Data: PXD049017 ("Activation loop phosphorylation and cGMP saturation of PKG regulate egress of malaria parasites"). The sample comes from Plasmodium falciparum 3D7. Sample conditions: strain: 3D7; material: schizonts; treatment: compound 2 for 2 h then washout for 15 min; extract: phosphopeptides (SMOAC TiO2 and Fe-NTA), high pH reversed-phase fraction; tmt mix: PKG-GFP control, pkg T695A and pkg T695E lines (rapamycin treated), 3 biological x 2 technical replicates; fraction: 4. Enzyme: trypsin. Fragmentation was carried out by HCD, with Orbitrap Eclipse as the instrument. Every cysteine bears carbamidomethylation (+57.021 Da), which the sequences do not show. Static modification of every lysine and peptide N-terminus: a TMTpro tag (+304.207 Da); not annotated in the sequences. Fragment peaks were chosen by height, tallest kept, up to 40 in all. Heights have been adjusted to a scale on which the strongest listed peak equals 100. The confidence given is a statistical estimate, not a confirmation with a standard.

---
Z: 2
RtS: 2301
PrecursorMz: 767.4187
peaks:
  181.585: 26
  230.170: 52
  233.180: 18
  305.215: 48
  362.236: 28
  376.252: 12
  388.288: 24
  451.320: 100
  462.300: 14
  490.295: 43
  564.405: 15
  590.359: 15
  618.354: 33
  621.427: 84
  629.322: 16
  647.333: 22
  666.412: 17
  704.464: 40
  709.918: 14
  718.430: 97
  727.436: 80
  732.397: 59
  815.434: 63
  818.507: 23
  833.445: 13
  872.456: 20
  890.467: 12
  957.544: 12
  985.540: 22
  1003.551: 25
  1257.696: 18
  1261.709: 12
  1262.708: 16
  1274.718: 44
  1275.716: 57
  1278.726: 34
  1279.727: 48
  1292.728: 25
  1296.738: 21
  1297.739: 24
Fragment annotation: 451.320 is y1 | 564.405 is y2 | 621.427 is y3 | 362.236 is b1 | 490.295 is b2 | 618.354 is b3 | 732.397 is b4 | 704.464 is y4-H3PO4 | 818.507 is y5-H3PO4 | 815.434 is b5-H3PO4 | 872.456 is b6-H3PO4 | 985.540 is b7-H3PO4 | 462.300 is a2 | 590.359 is a3 | 718.430 is parent-H3PO4++ | 305.215 is whole tag
Ranked matches: {"GQQNT(+79.97)GLK": "99%"}
Modifications: phosphorylation on T5
Elemental formula: C50[13C]14H111N14[15N]4O22P
Bond coverage: 7 of 7
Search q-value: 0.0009
From protein: Erythrocyte membrane protein 3 (PF3D7_0201900, O96124)
Organism: Plasmodium falciparum
Measured neutral mass: 1532.823 Da